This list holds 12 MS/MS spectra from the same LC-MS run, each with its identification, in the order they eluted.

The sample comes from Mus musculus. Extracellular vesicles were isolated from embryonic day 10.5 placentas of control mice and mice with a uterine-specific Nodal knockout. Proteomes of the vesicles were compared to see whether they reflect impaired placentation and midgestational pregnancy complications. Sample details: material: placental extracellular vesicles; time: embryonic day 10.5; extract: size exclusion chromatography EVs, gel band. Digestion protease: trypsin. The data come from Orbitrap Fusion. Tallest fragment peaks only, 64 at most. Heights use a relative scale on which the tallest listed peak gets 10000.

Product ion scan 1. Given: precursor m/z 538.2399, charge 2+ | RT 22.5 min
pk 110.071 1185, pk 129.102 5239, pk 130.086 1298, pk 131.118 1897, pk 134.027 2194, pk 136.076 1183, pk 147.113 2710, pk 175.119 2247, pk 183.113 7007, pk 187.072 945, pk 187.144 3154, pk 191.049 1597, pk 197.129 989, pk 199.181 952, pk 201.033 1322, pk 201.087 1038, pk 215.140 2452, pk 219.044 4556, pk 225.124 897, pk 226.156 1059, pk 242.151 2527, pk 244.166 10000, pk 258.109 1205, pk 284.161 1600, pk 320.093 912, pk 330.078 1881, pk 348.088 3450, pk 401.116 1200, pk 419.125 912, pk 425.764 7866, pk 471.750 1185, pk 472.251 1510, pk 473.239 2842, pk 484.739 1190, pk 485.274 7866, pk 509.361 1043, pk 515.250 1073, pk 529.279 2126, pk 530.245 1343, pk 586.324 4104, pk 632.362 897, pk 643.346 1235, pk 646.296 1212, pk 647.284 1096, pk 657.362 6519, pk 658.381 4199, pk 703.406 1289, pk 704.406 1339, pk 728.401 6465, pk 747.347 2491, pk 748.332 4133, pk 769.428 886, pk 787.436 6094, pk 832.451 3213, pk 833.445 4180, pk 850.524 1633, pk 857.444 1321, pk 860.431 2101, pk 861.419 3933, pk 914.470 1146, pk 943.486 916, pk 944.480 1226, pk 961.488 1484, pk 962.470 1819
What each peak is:
  129.102 y1-H2O
  130.086 y1-NH3
  134.027 a1
  147.113 y1
  191.049 a2
  201.033 b2-H2O
  219.044 b2
  226.156 y2-H2O
  244.166 y2
  258.109 GEA internal
  320.093 a3
  330.078 b3-H2O
  348.088 b3
  401.116 b4-H2O
  419.125 b4
  473.239 y4
  586.324 y5
  657.362 y6
  728.401 y7
  857.444 y8
  914.470 y9
Rank 1: C[+58.0055]GEAALNDPK
Confidence in the match: 90%
Other candidates: none close

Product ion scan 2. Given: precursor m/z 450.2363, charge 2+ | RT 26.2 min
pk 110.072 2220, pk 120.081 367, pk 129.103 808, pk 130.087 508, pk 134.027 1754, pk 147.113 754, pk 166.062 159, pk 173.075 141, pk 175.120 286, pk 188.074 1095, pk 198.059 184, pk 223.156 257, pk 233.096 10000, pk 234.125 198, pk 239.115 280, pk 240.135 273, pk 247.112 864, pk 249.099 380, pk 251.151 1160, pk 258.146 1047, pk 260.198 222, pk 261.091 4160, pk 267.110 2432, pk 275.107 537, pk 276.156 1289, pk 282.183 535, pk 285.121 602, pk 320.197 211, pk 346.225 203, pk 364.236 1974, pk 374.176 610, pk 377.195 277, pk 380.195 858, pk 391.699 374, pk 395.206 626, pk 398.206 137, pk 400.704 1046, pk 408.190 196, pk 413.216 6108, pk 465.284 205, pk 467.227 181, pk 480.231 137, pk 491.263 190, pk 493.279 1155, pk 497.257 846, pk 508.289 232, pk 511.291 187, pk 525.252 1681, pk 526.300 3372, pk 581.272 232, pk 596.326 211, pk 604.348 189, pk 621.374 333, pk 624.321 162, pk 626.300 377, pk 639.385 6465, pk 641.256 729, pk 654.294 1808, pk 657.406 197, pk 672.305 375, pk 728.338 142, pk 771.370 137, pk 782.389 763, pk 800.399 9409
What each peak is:
  110.072 Imm-H
  129.103 y1-H2O
  130.087 y1-NH3
  147.113 y1
  223.156 LH-CO internal
  233.096 a2
  239.115 HE-CO internal
  247.112 C[+58.0055]L-CO internal
  249.099 HE-H2O internal
  251.151 LH internal
  258.146 y2-H2O
  261.091 b2
  267.110 HE internal
  275.107 C[+58.0055]L internal
  276.156 y2
  320.197 y5++
  364.236 LLH internal
  374.176 b3
  380.195 LHE internal
  391.699 y6-H2O++
  395.206 y3-H2O
  400.704 y6++
  413.216 y3
  493.279 LLHE internal
  508.289 y4-H2O
  525.252 C[+58.0055]LLH internal
  526.300 y4
  596.326 a5
  621.374 y5-H2O
  624.321 b5
  639.385 y5
  782.389 y6-H2O
  800.399 y6
Rank 1: VC[+58.0055]LLHEK
Confidence in the match: 90%
Other candidates: none close

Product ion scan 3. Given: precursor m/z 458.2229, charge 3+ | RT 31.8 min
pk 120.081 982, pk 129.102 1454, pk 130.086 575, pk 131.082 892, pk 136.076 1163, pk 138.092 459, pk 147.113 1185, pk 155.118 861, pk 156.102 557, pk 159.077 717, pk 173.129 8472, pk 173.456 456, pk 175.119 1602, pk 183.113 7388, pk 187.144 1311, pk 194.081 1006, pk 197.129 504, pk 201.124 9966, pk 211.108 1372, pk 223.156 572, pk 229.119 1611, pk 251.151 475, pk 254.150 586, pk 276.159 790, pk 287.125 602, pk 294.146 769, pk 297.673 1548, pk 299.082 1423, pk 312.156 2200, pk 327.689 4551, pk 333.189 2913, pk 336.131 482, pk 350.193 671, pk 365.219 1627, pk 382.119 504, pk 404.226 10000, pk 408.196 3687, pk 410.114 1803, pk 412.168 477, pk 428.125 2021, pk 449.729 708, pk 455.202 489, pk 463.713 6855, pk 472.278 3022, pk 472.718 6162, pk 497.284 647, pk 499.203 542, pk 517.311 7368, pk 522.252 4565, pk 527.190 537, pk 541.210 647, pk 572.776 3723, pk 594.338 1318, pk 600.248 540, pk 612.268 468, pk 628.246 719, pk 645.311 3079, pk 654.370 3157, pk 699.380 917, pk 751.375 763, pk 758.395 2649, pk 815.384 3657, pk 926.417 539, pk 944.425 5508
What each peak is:
  131.082 GT-CO internal
  159.077 GT internal
  175.119 y1
  201.124 a2
  211.108 b2-H2O
  223.156 HI-CO internal
  229.119 b2
  251.151 HI internal
  299.082 C[+58.0055]H internal
  312.156 b3-H2O
  327.689 y6++
  333.189 y3
  404.226 y4
  408.196 y7++
  410.114 EC[+58.0055]H-H2O internal
  412.168 C[+58.0055]HI internal
  428.125 EC[+58.0055]H internal
  463.713 y8-H2O++
  472.718 y8++
  517.311 y5
  522.252 y9++
  527.190 VEC[+58.0055]H internal
  541.210 EC[+58.0055]HI internal
  572.776 y10++
  654.370 y6
  815.384 y7
  926.417 y8-H2O
  944.425 y8
Rank 1: EVTVEC[+58.0055]HIAGTR
Confidence in the match: 90%
Other candidates: none close

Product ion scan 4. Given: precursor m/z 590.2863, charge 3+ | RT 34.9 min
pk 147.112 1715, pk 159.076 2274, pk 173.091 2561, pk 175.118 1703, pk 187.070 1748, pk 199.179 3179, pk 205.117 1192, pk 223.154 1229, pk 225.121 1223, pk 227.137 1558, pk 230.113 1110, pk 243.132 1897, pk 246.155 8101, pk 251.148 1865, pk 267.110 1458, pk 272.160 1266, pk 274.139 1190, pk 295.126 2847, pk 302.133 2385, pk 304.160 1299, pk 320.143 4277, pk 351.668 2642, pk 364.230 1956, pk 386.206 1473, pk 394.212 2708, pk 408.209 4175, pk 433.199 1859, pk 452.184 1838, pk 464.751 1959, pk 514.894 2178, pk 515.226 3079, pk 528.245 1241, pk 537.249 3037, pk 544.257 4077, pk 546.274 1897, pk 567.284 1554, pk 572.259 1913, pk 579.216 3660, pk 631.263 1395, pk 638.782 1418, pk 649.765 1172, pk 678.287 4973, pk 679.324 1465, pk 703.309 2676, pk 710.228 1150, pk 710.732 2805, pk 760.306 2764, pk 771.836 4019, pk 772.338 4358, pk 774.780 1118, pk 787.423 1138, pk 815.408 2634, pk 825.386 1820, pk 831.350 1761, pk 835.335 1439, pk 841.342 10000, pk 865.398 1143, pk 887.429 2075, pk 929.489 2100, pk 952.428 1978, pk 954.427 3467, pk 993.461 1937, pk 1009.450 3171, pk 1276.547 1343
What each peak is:
  159.076 EG-CO internal
  175.118 y1
  187.070 EG internal
  199.179 a2
  223.154 IH-CO internal
  246.155 y2
  251.148 IH internal
  267.110 HE internal
  304.160 b6++
  364.230 b3
  408.209 b8++
  464.751 b9++
  514.894 y14+++
  515.226 y14+++ iso1
  537.249 y9-H2O++
  546.274 b10++
  579.216 y5
  638.782 y12++
  678.287 y6
  703.309 y13++
  771.836 y14++
  772.338 y14++ iso1
  787.423 a8
  815.408 b8
  841.342 y7
  954.427 y8
  1276.547 y12
Rank 1: LIHEGGAHIYVC[+58.0055]GDAR
Confidence in the match: 90%
Other candidates: none close

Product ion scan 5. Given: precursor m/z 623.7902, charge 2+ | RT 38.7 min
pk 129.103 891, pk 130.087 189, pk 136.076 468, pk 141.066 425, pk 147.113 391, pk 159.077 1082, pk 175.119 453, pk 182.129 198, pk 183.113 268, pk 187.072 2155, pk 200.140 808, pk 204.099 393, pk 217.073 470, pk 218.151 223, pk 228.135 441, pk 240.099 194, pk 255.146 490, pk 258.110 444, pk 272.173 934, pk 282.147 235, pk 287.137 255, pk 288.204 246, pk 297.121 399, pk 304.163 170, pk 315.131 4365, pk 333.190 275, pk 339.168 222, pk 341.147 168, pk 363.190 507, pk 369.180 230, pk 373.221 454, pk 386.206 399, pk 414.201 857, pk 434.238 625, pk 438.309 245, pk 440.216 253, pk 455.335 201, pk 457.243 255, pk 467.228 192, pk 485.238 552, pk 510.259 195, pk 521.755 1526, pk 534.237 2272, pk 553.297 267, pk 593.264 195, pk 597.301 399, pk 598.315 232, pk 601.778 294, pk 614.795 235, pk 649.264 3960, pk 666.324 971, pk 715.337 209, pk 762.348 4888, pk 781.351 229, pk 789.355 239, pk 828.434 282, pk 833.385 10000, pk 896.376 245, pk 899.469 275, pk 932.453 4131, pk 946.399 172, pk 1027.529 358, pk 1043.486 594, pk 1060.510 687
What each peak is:
  159.077 a2
  175.119 y1
  187.072 b2
  200.140 QV-CO internal
  228.135 QV internal
  240.099 EQ-H2O internal
  255.146 y2-NH3
  258.110 EQ internal
  272.173 y2
  287.137 a3
  297.121 b3-H2O
  315.131 b3
  373.221 y3
  386.206 a4
  414.201 b4
  457.243 a5
  467.228 b5-H2O
  485.238 b5
  521.755 y9-H2O++
  534.237 y4
  598.315 b6
  649.264 y5
  762.348 y6
  833.385 y7
  932.453 y8
  1043.486 y9-NH3
  1060.510 y9
Rank 1: GEQVALDC[+58.0055]TPR
Confidence in the match: 90%
Other candidates: none close

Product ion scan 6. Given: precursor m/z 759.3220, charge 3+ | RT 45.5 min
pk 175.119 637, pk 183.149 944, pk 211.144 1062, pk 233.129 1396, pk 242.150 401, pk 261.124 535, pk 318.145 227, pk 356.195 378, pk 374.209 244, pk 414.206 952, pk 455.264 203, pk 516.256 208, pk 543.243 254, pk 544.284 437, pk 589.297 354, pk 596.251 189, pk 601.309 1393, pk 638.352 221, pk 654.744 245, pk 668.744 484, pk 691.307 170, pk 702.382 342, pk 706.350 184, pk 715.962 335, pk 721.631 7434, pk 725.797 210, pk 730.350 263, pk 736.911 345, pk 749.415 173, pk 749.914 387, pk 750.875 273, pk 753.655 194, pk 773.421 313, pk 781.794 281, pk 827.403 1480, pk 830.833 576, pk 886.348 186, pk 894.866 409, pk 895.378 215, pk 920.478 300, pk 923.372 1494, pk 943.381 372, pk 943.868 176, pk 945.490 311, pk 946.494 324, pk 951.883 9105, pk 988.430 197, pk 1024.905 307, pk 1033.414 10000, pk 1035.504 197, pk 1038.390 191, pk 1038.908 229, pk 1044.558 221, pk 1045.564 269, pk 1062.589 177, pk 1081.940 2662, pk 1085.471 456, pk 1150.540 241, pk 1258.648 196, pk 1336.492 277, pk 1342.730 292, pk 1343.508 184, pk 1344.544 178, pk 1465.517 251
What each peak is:
  175.119 y1
  183.149 a2
  211.144 b2
  233.129 PY-CO internal
  261.124 PY internal
  318.145 PYG internal
  356.195 b3-H2O
  374.209 b3
  414.206 y8++
  543.243 y10++
  544.284 y5
  596.251 b10++
  601.309 y6
  721.631 y19+++
  730.350 y7
  753.655 precursor-NH3+++
  827.403 y8
  830.833 y14++
  886.348 y15-NH3++
  894.866 y15++
  895.378 y15++ iso1
  923.372 y16++
  951.883 y17++
  1024.905 y18-NH3++
  1033.414 y18++
  1081.940 y19++
  1085.471 y10
Rank 1: LPYGGQC[+58.0055]RPC[+58.0055]PC[+58.0055]PEGPGSQR
Confidence in the match: 90%
Other candidates: none close

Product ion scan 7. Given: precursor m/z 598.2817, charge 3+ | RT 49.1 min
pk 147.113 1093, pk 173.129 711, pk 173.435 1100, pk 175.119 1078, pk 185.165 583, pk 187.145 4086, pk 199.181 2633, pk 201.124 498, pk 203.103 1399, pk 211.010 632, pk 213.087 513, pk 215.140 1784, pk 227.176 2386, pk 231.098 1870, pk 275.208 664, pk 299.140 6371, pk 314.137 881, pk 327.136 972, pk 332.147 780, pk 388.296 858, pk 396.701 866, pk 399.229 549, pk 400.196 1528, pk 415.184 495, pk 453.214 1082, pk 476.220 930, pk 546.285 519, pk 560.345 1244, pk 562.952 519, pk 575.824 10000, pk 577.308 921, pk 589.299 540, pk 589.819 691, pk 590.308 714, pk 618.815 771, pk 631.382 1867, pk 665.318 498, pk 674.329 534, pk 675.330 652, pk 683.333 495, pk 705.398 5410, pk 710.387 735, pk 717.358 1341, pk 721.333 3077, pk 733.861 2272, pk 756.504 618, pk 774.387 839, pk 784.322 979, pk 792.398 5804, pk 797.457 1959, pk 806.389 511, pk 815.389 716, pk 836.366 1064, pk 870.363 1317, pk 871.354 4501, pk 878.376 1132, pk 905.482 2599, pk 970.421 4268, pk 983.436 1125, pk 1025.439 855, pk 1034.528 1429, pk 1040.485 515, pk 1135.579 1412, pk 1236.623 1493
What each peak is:
  147.113 y1
  275.208 y2
  299.140 a2
  314.137 TET-H2O internal
  327.136 b2
  332.147 TET internal
  388.296 y3
  396.701 y7++
  560.345 y5
  618.815 y11++
  631.382 y6
  674.329 y12-H2O++
  683.333 y12++
  733.861 y13++
  774.387 y7-H2O
  792.398 y7
  806.389 y14-H2O++
  815.389 y14++
  870.363 b7-H2O
  905.482 y8
  983.436 b8-H2O
  1034.528 y9
  1135.579 y10
  1236.623 y11
Rank 1: YYTETTEIC[+58.0055]AGDLKK
Confidence in the match: 90%
Other candidates: none close

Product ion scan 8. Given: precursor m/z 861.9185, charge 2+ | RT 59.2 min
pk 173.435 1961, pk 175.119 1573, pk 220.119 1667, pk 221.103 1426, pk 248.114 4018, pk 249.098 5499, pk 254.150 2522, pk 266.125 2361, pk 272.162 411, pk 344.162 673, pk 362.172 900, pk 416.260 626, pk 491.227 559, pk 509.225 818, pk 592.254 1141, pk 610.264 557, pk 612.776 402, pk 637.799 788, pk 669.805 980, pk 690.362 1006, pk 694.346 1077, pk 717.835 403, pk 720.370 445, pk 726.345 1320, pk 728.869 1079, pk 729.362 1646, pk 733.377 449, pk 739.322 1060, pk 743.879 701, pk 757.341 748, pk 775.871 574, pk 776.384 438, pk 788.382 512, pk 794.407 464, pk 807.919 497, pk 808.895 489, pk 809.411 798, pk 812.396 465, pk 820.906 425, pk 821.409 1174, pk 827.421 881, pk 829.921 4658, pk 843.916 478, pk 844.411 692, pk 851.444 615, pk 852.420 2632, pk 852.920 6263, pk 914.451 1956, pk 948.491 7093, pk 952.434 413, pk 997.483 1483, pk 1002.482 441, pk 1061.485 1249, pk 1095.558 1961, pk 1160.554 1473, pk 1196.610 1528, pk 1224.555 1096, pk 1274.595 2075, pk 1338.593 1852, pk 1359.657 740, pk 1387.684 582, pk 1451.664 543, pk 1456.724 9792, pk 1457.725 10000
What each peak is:
  175.119 y1
  254.150 b3-H2O
  272.162 b3
  416.260 y3
  612.776 y9++
  637.799 y10-CH4SO++
  669.805 y10++
  690.362 y5
  694.346 y11-CH4SO++
  717.835 y11-NH3++
  726.345 y11++
  743.879 y12-CH4SO++
  775.871 y12++
  776.384 y12++ iso1
  827.421 y6
  829.921 precursor-CH4SO++
  852.920 precursor-H2O++
  914.451 y7
  997.483 y8-CH4SO
  1061.485 y8
  1160.554 y9-CH4SO
  1224.555 y9
  1274.595 y10-CH4SO
  1338.593 y10
  1387.684 y11-CH4SO
  1451.664 y11
Rank 1: ATVLNYM[+15.9949]SHC[+58.0055]IQIR
Confidence in the match: 90%
Other candidates: none close
Likely also present: QHPYTFPGGSGTVFAR (2+, m/z 861.42): b2 266.125, y8 794.407, y9 851.444, y10 948.491, y11 1095.558, y12 1196.610, y13 1359.657, y14 1456.724

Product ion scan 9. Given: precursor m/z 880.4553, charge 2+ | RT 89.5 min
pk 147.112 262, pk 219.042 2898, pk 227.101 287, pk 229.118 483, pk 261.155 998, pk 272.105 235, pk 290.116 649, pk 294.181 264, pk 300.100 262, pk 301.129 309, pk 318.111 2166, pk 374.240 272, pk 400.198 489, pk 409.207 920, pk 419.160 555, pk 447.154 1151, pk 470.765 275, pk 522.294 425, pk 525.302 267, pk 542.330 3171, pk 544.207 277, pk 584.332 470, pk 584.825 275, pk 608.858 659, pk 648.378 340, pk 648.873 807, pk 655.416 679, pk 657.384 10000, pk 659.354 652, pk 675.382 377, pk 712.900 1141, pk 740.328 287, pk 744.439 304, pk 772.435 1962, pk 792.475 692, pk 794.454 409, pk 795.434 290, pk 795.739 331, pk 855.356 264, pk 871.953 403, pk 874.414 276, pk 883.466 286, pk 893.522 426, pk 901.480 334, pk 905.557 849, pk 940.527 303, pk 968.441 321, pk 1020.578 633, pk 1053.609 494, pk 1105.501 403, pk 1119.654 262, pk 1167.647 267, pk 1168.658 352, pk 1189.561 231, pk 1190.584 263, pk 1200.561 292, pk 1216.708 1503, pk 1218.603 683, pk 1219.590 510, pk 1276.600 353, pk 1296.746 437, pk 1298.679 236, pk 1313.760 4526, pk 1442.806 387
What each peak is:
  147.112 y1
  219.042 b2
  227.101 EP internal
  229.118 VE internal
  261.155 y2
  290.116 a3
  294.181 PPV internal
  300.100 b3-H2O
  318.111 b3
  374.240 y3
  409.207 PPVD internal
  419.160 a4
  447.154 b4
  522.294 PPVDI internal
  525.302 y5-NH3
  542.330 y5
  544.207 b5
  608.858 y11++
  648.378 y12-H2O++
  648.873 y12-NH3++
  655.416 y6
  657.384 y12++
  659.354 PPVDIH internal
  675.382 PVDIHL internal
  712.900 y13-H2O++
  740.328 b7
  792.475 y7
  855.356 b8
  871.953 precursor-NH3++
  905.557 y8
  968.441 b9
  1020.578 y9
  1105.501 b10
  1119.654 y10
  1200.561 b11-H2O
  1216.708 y11
  1296.746 y12-NH3
  1313.760 y12
  1442.806 y13
Rank 1: C[+58.0055]GVEPPVDIHLPALNK
Confidence in the match: 90%
Other candidates: none close

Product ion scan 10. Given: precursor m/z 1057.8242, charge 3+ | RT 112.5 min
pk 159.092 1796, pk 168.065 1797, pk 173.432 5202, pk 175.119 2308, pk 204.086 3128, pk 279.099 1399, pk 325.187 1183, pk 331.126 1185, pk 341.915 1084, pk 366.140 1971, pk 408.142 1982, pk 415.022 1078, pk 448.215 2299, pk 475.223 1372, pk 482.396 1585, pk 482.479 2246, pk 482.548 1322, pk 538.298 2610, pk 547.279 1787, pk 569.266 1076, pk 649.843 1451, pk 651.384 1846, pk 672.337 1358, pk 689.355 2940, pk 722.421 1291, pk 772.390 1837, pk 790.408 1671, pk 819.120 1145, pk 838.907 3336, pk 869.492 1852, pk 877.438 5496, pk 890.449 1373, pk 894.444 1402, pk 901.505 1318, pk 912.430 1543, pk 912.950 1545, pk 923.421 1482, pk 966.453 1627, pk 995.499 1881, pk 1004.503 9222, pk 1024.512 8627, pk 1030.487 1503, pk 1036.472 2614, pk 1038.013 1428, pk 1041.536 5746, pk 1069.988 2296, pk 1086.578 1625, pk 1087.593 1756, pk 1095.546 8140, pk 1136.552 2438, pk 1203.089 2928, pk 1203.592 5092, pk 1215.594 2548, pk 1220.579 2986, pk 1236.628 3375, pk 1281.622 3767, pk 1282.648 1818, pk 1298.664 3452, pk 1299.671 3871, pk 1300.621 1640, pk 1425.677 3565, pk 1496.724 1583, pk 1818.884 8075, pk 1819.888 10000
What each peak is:
  159.092 Imm-W
  175.119 y1
  325.187 PNL internal
  448.215 y4
  547.279 y5
  672.337 b11++
  689.355 y7
  772.390 y8-H2O
  790.408 y8
  877.438 y9
  890.449 b7
  1024.512 y10
  1036.472 y20++
  1095.546 y11
  1215.594 b10
  1281.622 y12
  1425.677 y14
  1496.724 y15
Rank 1: WPNLIHEPLDQGNC[+58.0055]AGSWAFSTAAVASDR
Confidence in the match: 90%
Other candidates: none close

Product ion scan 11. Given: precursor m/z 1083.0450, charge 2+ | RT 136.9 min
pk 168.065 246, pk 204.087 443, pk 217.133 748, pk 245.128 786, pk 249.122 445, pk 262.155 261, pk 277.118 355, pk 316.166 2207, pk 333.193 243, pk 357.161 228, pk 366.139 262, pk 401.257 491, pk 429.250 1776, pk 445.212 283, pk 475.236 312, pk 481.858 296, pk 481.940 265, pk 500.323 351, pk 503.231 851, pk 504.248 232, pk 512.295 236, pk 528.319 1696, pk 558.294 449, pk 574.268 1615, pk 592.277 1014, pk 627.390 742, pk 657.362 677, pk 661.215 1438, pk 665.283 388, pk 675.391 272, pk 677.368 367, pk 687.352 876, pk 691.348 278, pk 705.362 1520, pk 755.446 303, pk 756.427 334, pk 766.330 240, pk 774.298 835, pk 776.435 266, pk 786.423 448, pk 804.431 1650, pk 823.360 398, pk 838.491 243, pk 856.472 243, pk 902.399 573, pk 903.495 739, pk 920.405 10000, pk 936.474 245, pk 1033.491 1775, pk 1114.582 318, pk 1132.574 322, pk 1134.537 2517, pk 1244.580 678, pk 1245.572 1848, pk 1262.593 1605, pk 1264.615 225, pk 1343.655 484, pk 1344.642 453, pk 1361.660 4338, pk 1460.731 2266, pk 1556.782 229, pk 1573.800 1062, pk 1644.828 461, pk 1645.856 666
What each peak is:
  217.133 FP-CO internal
  245.128 FP internal
  249.122 a2
  277.118 b2
  316.166 PFA internal
  429.250 PFAL internal
  503.231 b4-H2O
  528.319 PFALV internal
  574.268 b5-H2O
  592.277 b5
  627.390 PFALVV internal
  661.215 PGTC[+58.0055]ED internal
  665.283 y5
  677.368 a6
  687.352 b6-H2O
  705.362 b6
  766.330 y6
  776.435 a7
  786.423 b7-H2O
  804.431 b7
  823.360 y7
  902.399 y8-H2O
  903.495 b8
  920.405 y8
  936.474 y17-NH3++
  1033.491 y9
  1114.582 b10-H2O
  1134.537 y10
  1244.580 y11-H2O
  1245.572 y11-NH3
  1262.593 y11
  1343.655 y12-H2O
  1344.642 y12-NH3
  1361.660 y12
  1460.731 y13
  1556.782 y14-NH3
  1573.800 y14
Rank 1: EFPFALVVQTLPGTC[+58.0055]EDLK
Confidence in the match: 90%
Other candidates: none close

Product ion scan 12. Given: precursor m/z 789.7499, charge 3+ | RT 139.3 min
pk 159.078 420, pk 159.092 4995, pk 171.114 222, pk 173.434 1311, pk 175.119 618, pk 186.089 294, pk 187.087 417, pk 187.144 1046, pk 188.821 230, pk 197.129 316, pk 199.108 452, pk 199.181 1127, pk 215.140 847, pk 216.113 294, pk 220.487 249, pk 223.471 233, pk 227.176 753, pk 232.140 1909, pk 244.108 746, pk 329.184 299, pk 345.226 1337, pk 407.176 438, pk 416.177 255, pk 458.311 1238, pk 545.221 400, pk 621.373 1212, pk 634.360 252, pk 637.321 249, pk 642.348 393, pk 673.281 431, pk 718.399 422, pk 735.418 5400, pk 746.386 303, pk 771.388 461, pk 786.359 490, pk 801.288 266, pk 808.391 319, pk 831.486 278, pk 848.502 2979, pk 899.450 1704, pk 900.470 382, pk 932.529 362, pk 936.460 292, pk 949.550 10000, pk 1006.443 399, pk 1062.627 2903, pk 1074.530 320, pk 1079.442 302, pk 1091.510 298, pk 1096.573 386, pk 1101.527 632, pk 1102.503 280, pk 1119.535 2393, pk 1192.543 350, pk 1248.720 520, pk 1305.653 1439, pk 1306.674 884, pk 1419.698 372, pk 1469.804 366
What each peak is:
  159.078 TG internal
  159.092 Imm-W
  171.114 LG internal
  175.119 y1
  186.089 GQ internal
  187.144 IT-CO internal
  197.129 IT-H2O internal
  199.181 a2
  215.140 IT internal
  216.113 GW-CO internal
  227.176 b2
  232.140 y2
  244.108 GW internal
  329.184 TIN internal
  345.226 y3
  407.176 YGW internal
  416.177 TGQE internal
  458.311 y4
  621.373 y5
  642.348 b6
  735.418 y6
  771.388 b7
  848.502 y7
  899.450 b9
  932.529 y8-NH3
  949.550 y8
  1062.627 y9
  1101.527 b11-H2O
  1102.503 b11-NH3
  1119.535 b11
  1248.720 y10
Rank 1: IITGQEEGAYGWITINYLLGR
Confidence in the match: 99%
Other candidates: none close